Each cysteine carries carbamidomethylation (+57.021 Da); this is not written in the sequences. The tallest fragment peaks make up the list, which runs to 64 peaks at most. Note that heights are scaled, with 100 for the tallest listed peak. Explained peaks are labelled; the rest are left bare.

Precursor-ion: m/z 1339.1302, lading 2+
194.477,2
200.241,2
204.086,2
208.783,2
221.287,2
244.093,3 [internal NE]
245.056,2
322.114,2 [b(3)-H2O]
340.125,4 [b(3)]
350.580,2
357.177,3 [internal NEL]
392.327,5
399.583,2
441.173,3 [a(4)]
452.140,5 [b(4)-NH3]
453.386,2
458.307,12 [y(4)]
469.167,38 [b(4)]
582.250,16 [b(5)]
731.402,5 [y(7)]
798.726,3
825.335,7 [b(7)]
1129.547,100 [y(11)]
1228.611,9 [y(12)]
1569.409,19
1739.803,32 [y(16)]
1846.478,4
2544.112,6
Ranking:
#1 (pyro)-QNNELQDISFNYVPGEDSADVLAR | 0.90
Molecular formula: C115H173N31O43 | Precursor mass error: +5.8 ppm | Explained intensity: 82%

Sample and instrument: This sample is of Schistosoma mansoni origin. Conditions of this sample: material: esophageal fragment; time: adult, 45 days after mouse infection. Digestion of the proteins employed trypsin.